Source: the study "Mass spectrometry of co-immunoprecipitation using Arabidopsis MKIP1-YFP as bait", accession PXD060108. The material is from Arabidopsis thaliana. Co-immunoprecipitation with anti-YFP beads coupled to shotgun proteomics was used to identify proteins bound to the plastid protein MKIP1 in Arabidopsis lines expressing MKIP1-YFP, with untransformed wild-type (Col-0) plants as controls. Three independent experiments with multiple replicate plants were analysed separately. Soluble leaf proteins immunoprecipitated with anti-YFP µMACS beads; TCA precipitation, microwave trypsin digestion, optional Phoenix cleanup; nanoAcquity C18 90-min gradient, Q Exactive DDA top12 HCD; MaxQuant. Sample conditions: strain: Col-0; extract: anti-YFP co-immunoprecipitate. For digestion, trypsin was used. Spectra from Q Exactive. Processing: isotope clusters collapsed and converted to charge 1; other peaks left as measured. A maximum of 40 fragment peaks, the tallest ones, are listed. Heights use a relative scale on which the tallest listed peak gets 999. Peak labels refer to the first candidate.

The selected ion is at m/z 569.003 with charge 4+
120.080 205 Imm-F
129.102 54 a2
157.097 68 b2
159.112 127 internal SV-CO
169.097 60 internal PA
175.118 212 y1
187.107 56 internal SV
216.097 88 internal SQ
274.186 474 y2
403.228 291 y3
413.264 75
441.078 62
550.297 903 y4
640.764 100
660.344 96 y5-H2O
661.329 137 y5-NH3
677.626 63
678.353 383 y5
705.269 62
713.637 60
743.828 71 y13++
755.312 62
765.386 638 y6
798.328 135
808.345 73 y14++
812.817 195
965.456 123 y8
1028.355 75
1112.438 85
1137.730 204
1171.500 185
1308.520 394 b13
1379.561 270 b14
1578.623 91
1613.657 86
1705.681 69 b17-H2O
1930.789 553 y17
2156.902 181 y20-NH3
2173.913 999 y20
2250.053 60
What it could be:
- VGSVDAEEDSIPAAESQFEVR plus a calcium ion in place of two protons (+37.947 Da), site not determined: strong, 90%
Measured neutral mass: 2271.983 Da